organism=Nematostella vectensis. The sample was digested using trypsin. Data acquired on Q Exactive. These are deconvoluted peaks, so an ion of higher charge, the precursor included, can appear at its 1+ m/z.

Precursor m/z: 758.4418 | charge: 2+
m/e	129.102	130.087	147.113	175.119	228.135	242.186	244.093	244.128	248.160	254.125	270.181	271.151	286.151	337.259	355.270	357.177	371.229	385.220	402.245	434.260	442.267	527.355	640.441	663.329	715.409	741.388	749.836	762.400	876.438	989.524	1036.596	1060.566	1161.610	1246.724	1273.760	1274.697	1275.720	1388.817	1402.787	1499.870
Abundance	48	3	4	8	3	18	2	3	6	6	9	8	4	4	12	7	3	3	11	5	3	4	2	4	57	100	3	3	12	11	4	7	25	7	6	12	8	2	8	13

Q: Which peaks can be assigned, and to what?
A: y1-H2O (129.102), y11 (1161.610), b2 (242.186), y12 (1274.697), b3 (355.270), y8 (876.438), y9 (989.524), y13 (1402.787), y10 (1060.566), y2 (248.160), y4 (434.260), y6 (663.329), b5 (527.355), b3-H2O (337.259), y1 (147.113), y7 (762.400), y1-NH3 (130.087), b6 (640.441)

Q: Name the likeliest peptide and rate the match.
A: LKITAINVNDSVTK
Assignment confidence: near certain, 99%
Lower-ranked matches: none in contention

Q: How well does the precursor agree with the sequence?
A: The computed m/z is 758.4407; the error is therefore +1.5 ppm.

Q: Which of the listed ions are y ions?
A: y1, y2, y4, y6, y7, y8, y9, y10, y11, y12 and y13.

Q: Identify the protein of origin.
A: Adenosylhomocysteinase (NEMVEDRAFT_v1g234207, A7RME1), residues 176 to 189.

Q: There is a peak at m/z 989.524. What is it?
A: For m/z 989.524, the assignment is y9: the last 9 residues (INVNDSVTK), charge 1+.